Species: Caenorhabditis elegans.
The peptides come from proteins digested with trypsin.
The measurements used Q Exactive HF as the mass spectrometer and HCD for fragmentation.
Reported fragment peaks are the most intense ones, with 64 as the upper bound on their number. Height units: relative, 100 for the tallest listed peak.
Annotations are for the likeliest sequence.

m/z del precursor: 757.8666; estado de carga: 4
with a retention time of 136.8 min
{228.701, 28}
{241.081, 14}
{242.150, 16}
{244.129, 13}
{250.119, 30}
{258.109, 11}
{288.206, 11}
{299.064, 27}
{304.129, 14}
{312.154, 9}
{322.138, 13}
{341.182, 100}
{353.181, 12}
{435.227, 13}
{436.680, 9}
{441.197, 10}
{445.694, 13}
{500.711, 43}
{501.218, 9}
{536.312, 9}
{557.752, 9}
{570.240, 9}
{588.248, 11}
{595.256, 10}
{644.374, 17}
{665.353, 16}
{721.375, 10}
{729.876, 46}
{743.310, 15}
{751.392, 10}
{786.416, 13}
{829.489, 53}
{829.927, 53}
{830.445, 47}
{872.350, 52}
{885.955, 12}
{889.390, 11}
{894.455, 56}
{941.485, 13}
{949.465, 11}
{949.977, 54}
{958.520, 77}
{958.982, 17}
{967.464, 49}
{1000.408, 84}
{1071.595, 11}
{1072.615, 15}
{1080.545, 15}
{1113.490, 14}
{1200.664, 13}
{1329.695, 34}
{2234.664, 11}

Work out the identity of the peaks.
| m/z | ion |
|---|---|
| 288.206 | y2+ |
| 644.374 | y5+ |
| 829.489 | y7+ |
| 958.520 | y8+ |
| 1071.595 | y9+ |
| 536.312 | y9++ |
| 1200.664 | y10+ |
| 1329.695 | y11+ |
| 665.353 | y11++ |
| 729.876 | y12++ |
| 786.416 | y13++ |
| 829.927 | y14++ |
| 894.455 | y15++ |
| 743.310 | b6+ |
| 872.350 | b7+ |
| 436.680 | b7++ |
| 1000.408 | b8+ |
| 500.711 | b8++ |
| 1113.490 | b9+ |
| 721.375 | y12-NH3++ |
| 885.955 | y15-NH3++ |
| 949.465 | y16-H2O++ |
| 949.977 | y16-NH3++ |
| 250.119 | a2+ |
| 242.150 | int(QL) |
| 258.109 | int(EQ) |
| 501.218 | int(LEEE) |

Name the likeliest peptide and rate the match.
NYQHEAEQLQESLEEEIEGKNEILR
Est. probability: 99%

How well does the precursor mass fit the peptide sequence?
The m/z should be 757.8678 in theory, so the error is -1.6 ppm.

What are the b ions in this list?
b6, b7, b8 and b9.